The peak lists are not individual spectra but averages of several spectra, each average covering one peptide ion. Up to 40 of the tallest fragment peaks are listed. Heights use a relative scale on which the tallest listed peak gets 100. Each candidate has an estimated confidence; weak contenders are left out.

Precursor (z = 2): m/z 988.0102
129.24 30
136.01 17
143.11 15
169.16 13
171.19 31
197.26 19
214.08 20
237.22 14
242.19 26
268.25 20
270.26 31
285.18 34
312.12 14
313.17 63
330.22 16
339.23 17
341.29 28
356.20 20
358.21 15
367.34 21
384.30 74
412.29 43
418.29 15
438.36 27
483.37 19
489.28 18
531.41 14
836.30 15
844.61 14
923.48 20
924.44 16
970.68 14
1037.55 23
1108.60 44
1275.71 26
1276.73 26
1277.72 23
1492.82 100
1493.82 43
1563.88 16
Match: AVVAAAPTSVANGYDVAVDGK
Reliability: 0.99
Modified residues: none; Calculated monoisotopic mass: 1974.0058 Da; Explained intensity: 58%; Backbone bonds with an ion: 10 of 20; Species: Zea mays
Annotation:
y1-H2O+: 129.24
immonium Y: 136.01
a2+: 143.11
b2+: 171.19
a3+: 242.19
b3+: 270.26
b4+: 341.29
a5+: 384.30
b5+: 412.29
y4+: 418.29
b6+: 483.37
y5+: 489.28
y18-H2O++: 844.61
y9+: 923.48
y10+: 1037.55
y11+: 1108.60
y15+: 1492.82
y15+ M+1: 1493.82
y16+: 1563.88

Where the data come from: Sample organism: Zea mays. Tandem mass spectra were obtained by HCD. MS2 resolution: low (0.5 m/z tolerance).